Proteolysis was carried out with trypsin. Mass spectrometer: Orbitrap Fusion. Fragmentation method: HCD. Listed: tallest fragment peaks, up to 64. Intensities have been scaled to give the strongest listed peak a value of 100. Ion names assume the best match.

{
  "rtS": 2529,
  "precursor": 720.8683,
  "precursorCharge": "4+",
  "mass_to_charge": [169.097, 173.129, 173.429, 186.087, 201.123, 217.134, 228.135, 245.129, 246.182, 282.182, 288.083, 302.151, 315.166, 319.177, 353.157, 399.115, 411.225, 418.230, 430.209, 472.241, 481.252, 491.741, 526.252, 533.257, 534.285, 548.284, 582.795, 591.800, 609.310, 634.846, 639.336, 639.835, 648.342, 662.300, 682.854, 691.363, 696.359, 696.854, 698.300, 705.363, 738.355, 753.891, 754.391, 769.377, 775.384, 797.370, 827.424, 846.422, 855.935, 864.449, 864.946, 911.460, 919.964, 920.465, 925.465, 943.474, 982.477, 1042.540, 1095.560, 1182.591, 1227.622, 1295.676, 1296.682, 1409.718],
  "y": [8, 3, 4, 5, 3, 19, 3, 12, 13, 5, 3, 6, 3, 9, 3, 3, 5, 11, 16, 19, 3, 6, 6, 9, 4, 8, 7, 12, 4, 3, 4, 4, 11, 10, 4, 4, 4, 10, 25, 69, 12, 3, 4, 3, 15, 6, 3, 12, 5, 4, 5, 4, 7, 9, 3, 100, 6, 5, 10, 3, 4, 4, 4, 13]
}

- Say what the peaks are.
  y(9) 943.474 | b(13)(2+) 705.363 | y(9)(2+) 472.241 | internal PF-CO 217.134 | internal PFGQ 430.209 | y(7) 775.384 | b(13) 1409.718 | y(2) 246.182 | internal PF 245.129 | b(11)(2+) 591.800 | y(8) 846.422 | b(7) 738.355 | y(4) 418.230 | b(12)(2+) 648.342 | y(6) 662.300 | b(13)-NH3(2+) 696.854 | b(10) 1095.560 | b(17)(2+) isotope 920.465 | y(5) 533.257 | internal PA 169.097 | b(10)(2+) 548.284 | b(17)(2+) 919.964 | b(11)-H2O(2+) 582.795 | b(9)(2+) 491.741 | internal PALED 526.252 | internal PFG 302.151 | b(9) 982.477 | y(10) 1042.540 | internal PAL 282.182 | internal PALE 411.225 | internal GQ 186.087 | b(16)(2+) 855.935 | b(12)-NH3(2+) 639.835 | y(12) 1227.622 | b(12) isotope 1296.682 | b(14)(2+) isotope 754.391 | b(13)-H2O(2+) 696.359 | b(12) 1295.676 | b(6) 609.310 | b(12)-H2O(2+) 639.336 | internal IS-CO 173.129 | internal IS 201.123 | b(11) 1182.591 | b(4) 353.157 | b(5) 481.252 | b(14)(2+) 753.891 | b(15)(2+) 827.424 | y(9)-H2O 925.465 | internal SLN 315.166 | internal DGD 288.083 | internal LN 228.135

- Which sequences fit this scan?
  1. SGAHKQEPFISLNPFGQVPALEDGDVK (0.99)

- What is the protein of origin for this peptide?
  glutathione transferase (BVRB_8g201810, A0A0J8E0F9, Beta vulgaris), residues 37 to 63.

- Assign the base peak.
  m/z 943.474: y(9), the last 9 residues (PALEDGDVK), charge 1+.